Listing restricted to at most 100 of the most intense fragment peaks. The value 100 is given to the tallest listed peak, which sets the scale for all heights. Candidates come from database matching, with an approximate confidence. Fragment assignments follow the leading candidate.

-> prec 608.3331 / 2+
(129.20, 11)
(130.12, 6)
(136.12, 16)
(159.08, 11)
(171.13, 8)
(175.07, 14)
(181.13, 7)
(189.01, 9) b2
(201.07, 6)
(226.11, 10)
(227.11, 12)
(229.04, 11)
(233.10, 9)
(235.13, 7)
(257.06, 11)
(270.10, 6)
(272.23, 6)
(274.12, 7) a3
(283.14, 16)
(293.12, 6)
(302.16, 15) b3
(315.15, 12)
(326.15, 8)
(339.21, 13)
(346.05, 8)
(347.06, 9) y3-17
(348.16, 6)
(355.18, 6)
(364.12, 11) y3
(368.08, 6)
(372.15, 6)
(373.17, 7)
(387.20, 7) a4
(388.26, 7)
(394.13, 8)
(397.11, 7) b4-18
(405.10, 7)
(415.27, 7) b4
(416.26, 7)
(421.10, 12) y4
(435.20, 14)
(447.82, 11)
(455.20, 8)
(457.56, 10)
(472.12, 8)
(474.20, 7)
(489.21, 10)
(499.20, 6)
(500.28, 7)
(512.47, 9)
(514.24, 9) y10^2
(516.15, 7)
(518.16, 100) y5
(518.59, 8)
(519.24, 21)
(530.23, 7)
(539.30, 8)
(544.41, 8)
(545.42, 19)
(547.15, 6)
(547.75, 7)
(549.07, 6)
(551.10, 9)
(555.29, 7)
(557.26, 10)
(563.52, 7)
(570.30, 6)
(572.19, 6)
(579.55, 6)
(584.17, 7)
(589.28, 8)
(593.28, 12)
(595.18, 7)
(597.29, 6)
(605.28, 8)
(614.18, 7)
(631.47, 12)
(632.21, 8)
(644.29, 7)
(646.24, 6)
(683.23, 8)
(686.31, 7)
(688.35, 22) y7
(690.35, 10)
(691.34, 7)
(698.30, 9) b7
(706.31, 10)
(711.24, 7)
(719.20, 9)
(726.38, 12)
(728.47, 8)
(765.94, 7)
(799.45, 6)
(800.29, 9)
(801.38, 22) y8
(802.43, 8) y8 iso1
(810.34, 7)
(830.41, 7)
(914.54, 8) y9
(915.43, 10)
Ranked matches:
#1 GMLILGIPGC[+57.0215]GK [0.99]
Mods: carbamidomethylation on C10
Chemical formula: C53H94N14O14S2
Monoisotopic mass: 1214.6515 Da
Error: +0.1 ppm
Matched intensity: 27%
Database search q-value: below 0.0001
Protein match: Uncharacterized AAA domain-containing protein ycf46 (Tery_1047, Q117A5)
Order taken from the database: G1-M2, G6-I7, C10-K12

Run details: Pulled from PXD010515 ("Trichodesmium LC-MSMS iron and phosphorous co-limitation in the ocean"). The sample comes from Trichodesmium erythraeum IMS101. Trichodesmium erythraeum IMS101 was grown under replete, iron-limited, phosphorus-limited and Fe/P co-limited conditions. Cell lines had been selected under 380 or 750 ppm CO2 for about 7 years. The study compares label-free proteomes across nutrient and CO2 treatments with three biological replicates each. The sample: strain: IMS101. The proteins had been digested by trypsin. Analysis was carried out on Orbitrap Fusion. Fragments were measured at unit resolution, so match them within 0.5 m/z.